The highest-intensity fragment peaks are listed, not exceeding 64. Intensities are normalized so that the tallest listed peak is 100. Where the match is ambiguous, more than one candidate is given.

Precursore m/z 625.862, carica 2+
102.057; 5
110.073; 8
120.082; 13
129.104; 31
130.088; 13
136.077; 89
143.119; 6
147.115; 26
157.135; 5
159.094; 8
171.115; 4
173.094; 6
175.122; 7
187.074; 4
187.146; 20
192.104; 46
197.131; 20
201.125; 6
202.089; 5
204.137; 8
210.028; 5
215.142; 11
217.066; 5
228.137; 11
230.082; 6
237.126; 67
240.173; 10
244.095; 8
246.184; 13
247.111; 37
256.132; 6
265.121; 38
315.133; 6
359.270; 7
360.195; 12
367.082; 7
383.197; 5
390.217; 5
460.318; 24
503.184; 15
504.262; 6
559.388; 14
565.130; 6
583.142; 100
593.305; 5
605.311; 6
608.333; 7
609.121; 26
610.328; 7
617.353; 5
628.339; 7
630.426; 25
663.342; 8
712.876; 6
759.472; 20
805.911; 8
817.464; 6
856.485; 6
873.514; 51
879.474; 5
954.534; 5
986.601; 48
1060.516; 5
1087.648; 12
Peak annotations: y_1 +K = 147.12, y_2 +V = 246.18, y_3 +L = 359.27, y_4 +T = 460.32, y_5 +V = 559.39, y_6 +A = 630.43, y_7 +E = 759.47, y_8 +N = 873.51, y_9 +L = 986.60, y_10 +T = 1087.65, b_2 +YT = 265.12, y_1-18 = 129.10, y_1-17 = 130.09, y_8-17 = 856.49, b_2-18 = 247.11, b_3-18 = 360.20, a_2 = 237.13, precursor-17(2+) = 617.35, internal AV-28 = 143.12, internal AV = 171.12, internal TL-28 = 187.15, internal TL-18 = 197.13, internal VT = 201.13, internal TL = 215.14, internal LN = 228.14, internal NE = 244.10, internal NEA = 315.13, Imm-E = 102.06, Imm-Y = 136.08
Possible identities: {"YTLNEAVTLVK": "near certain, 99%"}
Intensity explained: 62% | Backbone bonds with an ion: 10 of 10 | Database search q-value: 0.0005 | Protein match: Large ribosomal subunit protein uL1 (rplA, A0AB35G256) | Position in protein: 22-32 | Species: Leuconostoc gelidum | Order taken from the database: none

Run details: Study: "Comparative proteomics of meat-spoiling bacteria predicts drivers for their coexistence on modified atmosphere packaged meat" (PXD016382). The sample: material: bacterial cells; medium: meat simulation medium; time: exponential growth phase. The protease used was trypsin. Acquisition details: instrument Q Exactive HF-X, fragmentation HCD.